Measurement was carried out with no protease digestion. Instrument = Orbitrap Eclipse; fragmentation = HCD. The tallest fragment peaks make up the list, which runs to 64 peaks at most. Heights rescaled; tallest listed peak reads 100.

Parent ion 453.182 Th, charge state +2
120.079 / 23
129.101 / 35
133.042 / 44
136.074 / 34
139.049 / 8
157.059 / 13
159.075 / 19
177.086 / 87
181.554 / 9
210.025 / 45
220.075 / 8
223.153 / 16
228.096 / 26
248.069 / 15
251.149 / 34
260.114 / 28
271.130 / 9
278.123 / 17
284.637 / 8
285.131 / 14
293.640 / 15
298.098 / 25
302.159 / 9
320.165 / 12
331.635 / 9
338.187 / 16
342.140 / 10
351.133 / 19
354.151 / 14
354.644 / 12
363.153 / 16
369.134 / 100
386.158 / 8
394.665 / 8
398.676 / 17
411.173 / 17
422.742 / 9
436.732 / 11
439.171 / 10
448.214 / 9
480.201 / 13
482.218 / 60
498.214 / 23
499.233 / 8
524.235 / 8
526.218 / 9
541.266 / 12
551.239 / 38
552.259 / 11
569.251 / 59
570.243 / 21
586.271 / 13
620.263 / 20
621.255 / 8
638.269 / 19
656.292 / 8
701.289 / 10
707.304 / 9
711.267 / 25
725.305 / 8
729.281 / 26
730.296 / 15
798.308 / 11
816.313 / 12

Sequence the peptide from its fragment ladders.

From precursor m/z 453.182 and charge 2+, the neutral mass comes to 904.349 Da.

Beginning at a proton (1.007), read the b ions from the N-terminus:
b ion 369.134: +368.127 = residues left unassigned
b ion 482.218: +113.084 = L/I
b ion 569.251: +87.033 = S
b ion 729.281: +160.030 = C(+57.02)
b ion 816.313: +87.032 = S
Subtracting water and the last b ion from MH+: 71.03 = A

So far the sequence reads <368.127>LSC[Carbamidomethyl]SA, with masses in place of the unread parts. Read L as L or I.

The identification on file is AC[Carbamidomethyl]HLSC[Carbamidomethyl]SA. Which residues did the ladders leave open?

368.127 = AC[Carbamidomethyl]H (calculated 368.127)
Peptide mass: 904.353 Da (calculated).

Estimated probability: 0.98
Ions assigned: immonium C(cam) at 133.042, y(2)-18 at 159.075, y(2) at 177.086, b(5)^2+ at 285.131, b(3) at 369.134, b(4) at 482.218, internal C[Carbamidomethyl]HLS at 498.214, b(5)-18 at 551.239, b(5) at 569.251, a(6) at 701.289, b(6)-18 at 711.267, b(6) at 729.281, b(7)-18 at 798.308, b(7) at 816.313